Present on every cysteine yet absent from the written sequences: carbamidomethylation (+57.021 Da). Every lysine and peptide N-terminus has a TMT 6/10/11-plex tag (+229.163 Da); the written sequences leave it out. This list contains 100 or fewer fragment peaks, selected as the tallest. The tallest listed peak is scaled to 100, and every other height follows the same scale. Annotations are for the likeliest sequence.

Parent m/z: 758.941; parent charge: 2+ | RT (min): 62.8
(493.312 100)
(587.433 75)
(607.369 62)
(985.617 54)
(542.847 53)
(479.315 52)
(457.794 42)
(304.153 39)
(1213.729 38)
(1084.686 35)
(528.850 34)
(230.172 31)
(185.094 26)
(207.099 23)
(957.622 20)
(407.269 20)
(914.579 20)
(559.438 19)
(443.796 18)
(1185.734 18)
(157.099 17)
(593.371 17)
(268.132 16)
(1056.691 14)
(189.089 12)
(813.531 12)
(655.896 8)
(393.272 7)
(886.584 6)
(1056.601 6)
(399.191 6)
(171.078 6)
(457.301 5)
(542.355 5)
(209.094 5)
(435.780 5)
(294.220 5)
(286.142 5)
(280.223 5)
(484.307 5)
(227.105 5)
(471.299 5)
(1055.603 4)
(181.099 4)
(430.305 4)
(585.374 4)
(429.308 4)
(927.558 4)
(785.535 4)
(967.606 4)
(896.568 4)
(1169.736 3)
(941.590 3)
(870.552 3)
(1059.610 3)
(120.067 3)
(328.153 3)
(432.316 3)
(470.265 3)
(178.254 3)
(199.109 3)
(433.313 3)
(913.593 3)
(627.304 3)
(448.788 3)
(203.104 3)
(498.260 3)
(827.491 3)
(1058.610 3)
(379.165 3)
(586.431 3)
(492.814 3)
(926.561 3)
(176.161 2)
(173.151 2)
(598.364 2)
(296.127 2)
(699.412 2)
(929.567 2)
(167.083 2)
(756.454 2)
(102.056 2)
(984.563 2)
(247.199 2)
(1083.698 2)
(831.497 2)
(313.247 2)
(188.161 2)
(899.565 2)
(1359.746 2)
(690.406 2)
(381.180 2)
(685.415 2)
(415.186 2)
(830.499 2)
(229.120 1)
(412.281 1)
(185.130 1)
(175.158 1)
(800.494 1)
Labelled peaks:
  120.067 y1 +T
  207.099 y2 +S
  304.153 y3 +P
  587.433 b1 +K
  813.531 b3 +PE
  914.579 b4 +T
  985.617 b5 +A
  493.312 b5++
  1084.686 b6 +V
  542.847 b6++
  1213.729 b7 +E
  607.369 b7++
  655.896 b8++ +P
  699.412 b9++ +S
  102.056 y1-H2O
  189.089 y2-H2O
  286.142 y3-H2O
  415.186 y4-H2O
  896.568 b4-H2O
  967.606 b5-H2O
  484.307 b5-H2O++
  598.364 b7-H2O++
  690.406 b9-H2O++
  559.438 a1
  785.535 a3
  886.584 a4
  957.622 a5
  1056.691 a6
  1185.734 a7
  157.099 int. PS-CO
  167.083 int. PS-H2O
  185.094 int. PS
  199.109 int. PE-CO
  209.094 int. PE-H2O
  227.105 int. PE
  229.120 int. VE
  328.153 int. PET
  399.191 int. PETA
  498.260 int. PETAV
  627.304 int. PETAVE
  230.172 cleaved tag
Plausible peptides:
- KPETAVEPST: 0.99
Modified residues: only the fixed ones | Elemental formula: C61[13C]8H115N13[15N]2O22 | Matched intensity: 68% | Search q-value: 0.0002 | Taxon: Desulfitobacterium hafniense | Neutral mass: 1515.867 Da | Residues whose order the peaks leave open: P2-E3

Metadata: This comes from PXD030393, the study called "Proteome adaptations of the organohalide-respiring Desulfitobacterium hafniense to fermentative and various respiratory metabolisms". Material from Desulfitobacterium hafniense DCB-2 was analysed. Sample conditions: strain: DCB-2; material: cells; extract: OFF-Gel peptide fraction; fraction: 02. The digesting enzyme was trypsin. Spectra from Orbitrap Fusion Lumos, fragmentation method HCD.